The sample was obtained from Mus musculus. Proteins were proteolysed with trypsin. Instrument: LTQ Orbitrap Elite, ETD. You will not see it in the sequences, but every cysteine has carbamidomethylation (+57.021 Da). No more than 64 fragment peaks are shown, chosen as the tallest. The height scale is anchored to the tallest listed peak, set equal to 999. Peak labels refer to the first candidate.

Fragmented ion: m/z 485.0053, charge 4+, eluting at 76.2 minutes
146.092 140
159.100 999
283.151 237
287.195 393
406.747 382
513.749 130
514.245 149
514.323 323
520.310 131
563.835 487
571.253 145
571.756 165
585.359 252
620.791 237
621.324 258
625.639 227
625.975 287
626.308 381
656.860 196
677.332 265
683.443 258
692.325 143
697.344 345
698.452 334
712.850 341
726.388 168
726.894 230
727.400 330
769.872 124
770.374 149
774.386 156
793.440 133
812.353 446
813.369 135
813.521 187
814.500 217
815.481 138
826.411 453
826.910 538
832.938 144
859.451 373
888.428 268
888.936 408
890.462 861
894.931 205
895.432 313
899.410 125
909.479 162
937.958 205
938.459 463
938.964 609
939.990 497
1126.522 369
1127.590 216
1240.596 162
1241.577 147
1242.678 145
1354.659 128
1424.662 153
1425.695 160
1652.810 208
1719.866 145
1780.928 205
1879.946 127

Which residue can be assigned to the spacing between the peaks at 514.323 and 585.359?
The interval measures 71.036 and matches alanine (A), residue mass 71.037.

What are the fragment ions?
159.100 (z1), 287.195 (z2), 406.747 (z7(2+)), 514.323 (z4), 520.310 (z9(2+)), 585.359 (z5), 620.791 (c11(2+)), 626.308 (c5), 656.860 (z12(2+)), 677.332 (c12(2+)), 697.344 (c6), 712.850 (c13(2+)), 769.872 (c14(2+)), 770.374 (c14(2+)+i), 826.411 (c15(2+)), 826.910 (c15(2+)+i), 890.462 (c16(2+)), 899.410 (c8), 1126.522 (c10), 1242.678 (z11+H)

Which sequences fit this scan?
LCPTHADSLNNLANIKR (99%)

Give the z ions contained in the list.
z1, z2, z4, z5, z7, z9 and z12.

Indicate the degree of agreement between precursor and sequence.
Error -1.4 ppm vs. calculated m/z 485.0060.